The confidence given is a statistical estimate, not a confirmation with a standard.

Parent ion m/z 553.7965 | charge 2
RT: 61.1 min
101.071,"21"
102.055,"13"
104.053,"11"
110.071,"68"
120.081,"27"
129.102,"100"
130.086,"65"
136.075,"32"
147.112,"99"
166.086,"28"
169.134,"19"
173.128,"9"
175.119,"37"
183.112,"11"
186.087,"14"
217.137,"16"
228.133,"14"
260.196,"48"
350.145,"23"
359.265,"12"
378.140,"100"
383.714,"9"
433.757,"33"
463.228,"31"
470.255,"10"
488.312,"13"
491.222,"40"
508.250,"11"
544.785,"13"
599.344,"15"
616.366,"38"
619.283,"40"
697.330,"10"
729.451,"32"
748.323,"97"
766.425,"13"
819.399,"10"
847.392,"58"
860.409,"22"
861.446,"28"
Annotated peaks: y1 +K = 147.112; y2 +L = 260.196; y3 +V = 359.265; y5 +QE = 616.366; y6 +I = 729.451; y7²⁺ +H = 433.757; b3 +[Gln->pyro-Glu]-QEH = 378.140; b4 +I = 491.222; b5 +Q = 619.283; b6 +E = 748.323; b7 +V = 847.392; y1-H2O = 129.102; y1-NH3 = 130.086; y5-NH3 = 599.344; a3 = 350.145; a4 = 463.228; a7 = 819.399; precursor-H2O²⁺ = 544.785; internal IQEV = 470.255; internal EHIQ = 508.250; Q immonium = 101.071; E immonium = 102.055; H immonium = 110.071
Assignment: [Gln->pyro-Glu]-QEHIQEVLK (confidence 0.99)
Elemental formula: C49H79N13O16
Matched intensity: 76%
Cleavages seen: 7 of 8
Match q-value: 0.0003

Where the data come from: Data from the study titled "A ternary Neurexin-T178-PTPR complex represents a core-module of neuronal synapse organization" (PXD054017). Species in the dataset: Mus musculus and Rattus norvegicus. Sample details: material: brain membrane fraction; treatment: none (input membranes); method: Q Exactive HF-X, HCD top25. Proteolysis was carried out with trypsin. Note that fragmentation was by HCD.